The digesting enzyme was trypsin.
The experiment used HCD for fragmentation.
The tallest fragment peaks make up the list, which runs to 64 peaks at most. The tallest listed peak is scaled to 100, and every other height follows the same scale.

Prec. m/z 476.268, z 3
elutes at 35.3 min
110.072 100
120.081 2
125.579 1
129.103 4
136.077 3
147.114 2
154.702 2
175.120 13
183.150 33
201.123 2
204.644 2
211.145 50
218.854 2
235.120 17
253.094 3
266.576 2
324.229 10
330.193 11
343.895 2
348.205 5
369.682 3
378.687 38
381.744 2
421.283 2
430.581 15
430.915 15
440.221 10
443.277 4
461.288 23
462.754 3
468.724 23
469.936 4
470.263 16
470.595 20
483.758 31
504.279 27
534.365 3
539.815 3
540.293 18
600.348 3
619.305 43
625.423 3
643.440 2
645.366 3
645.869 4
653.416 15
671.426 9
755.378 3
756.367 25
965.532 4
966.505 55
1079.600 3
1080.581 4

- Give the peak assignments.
  175.12: y1 +R, 504.28: y4 +SLE, 619.31: y5 +N(+0.98), 756.37: y6 +H, 378.69: y6++, 966.51: y8 +PI, 483.76: y8++, 540.29: y9++ +I, 645.37: y11++ +PI, 430.58: y11+++, 235.12: b2 +HP, 348.21: b3 +I, 461.29: b4 +I, 671.43: b6 +PI, 369.68: y6-H2O++, 330.19: b3-H2O, 443.28: b4-H2O, 653.42: b6-H2O, 470.26: parent-H2O+++, 470.60: parent-NH3+++, 183.15: int PI-CO, 201.12: int SL, 211.15: int PI, 253.09: int HN(+0.98), 324.23: int PII, 421.28: int PIIP, 534.37: int PIIPI, 110.07: immonium H, 430.92: y11+++ isotope, 645.87: y11++ isotope

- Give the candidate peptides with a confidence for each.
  {"HPIIPIHN(+0.98)SLER": "99%"}